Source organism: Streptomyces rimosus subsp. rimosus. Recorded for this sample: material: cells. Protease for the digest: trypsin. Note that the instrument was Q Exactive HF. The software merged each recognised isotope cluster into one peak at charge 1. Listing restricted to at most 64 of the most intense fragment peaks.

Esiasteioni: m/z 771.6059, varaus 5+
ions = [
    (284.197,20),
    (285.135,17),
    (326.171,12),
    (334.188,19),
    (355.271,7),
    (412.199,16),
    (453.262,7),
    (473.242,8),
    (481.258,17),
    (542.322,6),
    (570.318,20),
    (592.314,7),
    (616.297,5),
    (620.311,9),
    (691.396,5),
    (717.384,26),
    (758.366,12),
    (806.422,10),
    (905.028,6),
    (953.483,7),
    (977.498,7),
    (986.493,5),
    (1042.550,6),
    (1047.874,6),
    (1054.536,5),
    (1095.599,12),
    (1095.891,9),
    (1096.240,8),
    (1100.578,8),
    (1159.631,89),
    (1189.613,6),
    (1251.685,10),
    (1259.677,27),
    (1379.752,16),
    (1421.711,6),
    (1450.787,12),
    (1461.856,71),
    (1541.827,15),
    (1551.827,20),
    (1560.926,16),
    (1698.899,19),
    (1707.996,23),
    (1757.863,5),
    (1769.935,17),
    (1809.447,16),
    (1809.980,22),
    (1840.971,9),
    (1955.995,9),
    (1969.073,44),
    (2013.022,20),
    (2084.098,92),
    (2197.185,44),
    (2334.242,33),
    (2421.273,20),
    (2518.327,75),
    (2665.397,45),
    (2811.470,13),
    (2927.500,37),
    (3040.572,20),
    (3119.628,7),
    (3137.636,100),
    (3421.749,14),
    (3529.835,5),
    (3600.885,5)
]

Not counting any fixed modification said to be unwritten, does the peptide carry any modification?
Yes, list carbamidomethylation on C17.

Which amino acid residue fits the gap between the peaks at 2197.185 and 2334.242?
A difference of 137.057 is observed; it matches histidine (H), residue mass 137.059.

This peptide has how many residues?
33 residues in total.

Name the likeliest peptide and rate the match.
VHPVHFPLDFFPSHIDC(cam)TFVPLRPGLVLTNPER (prob. 99%)

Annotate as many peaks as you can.
  285.135 internal-HF
  326.171 internal-PLD
  334.188 b3
  473.242 internal-FPLD
  481.258 internal-PVHF
  542.322 a5
  570.318 b5
  620.311 internal-PLDFF
  691.396 internal-PVHFPL
  717.384 b6
  905.028 y16++
  1042.550 b9
  1189.613 b10
  1259.677 y22++
  1461.856 y13
  1560.926 y14
  1707.996 y15
  1809.447 y31++
  1969.073 y17
  2084.098 y18
  2197.185 y19
  2334.242 y20
  2421.273 y21
  2518.327 y22
  2665.397 y23
  2927.500 y25
  3040.572 y26
  3119.628 y27-H2O
  3137.636 y27
  3421.749 y29

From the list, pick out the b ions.
b3, b5, b6, b9 and b10.

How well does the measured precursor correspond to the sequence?
A theoretical m/z of 771.6058 puts the error at +0.1 ppm.

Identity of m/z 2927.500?
m/z 2927.500 represents y25, namely the last 25 residues (DFFPSHIDCTFVPLRPGLVLTNPER), charge 1+.

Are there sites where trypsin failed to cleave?
No missed cleavages.